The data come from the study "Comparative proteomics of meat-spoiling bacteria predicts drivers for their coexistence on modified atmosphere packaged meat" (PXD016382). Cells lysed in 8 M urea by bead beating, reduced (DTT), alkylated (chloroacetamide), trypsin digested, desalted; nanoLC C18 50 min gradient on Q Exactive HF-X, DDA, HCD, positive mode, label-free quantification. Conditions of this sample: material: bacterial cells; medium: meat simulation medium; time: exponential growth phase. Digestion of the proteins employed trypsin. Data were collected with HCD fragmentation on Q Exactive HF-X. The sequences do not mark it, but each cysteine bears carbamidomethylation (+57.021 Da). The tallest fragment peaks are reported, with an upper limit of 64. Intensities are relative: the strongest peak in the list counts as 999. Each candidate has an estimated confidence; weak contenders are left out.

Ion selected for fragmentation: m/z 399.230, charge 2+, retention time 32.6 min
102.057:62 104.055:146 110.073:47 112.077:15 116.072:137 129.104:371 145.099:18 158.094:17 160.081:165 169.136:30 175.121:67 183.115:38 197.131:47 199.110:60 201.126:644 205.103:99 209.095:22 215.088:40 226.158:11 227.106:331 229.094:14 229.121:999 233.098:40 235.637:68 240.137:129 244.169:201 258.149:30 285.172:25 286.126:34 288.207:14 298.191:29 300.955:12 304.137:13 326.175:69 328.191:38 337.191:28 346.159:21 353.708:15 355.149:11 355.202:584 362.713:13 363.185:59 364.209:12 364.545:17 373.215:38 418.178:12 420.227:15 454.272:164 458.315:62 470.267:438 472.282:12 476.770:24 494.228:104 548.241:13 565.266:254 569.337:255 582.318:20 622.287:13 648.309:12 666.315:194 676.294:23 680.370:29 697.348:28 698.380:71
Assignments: 116.072 (y(1) +P) | 244.169 (y(2) +K) | 373.215 (y(3) +E) | 470.267 (y(4) +P) | 235.637 (y(4)²⁺) | 569.337 (y(5) +V) | 285.172 (y(5)²⁺) | 698.380 (y(6) +E) | 229.121 (b(2) +VE) | 328.191 (b(3) +V) | 226.158 (y(2)-H2O) | 355.202 (y(3)-H2O) | 680.370 (y(6)-H2O) | 201.126 (a(2)) | 169.136 (int(VP-CO)) | 197.131 (int(VP)) | 199.110 (int(PE-CO)) | 209.095 (int(PE-H2O)) | 227.106 (int(PE)) | 240.137 (int(EK-H2O)) | 258.149 (int(EK)) | 326.175 (int(EVP)) | 454.272 (int(VPEK)) | 102.057 (immonium E)
Suggested sequence: VEVPEKP, secure, 98%
Elemental formula: C36H60N8O12
Protein: BMP family protein (RAK27_06530, A0AAW9JUP6)
Species: Carnobacterium maltaromaticum
Probably co-isolated: MTAMGMR, charge 2, m/z 399.18; its peaks: 175.121 (y(1)) | 233.098 (b(2)) | 304.137 (b(3)) | 363.185 (y(3)) | 494.228 (y(4)) | 565.266 (y(5)) | 666.315 (y(6))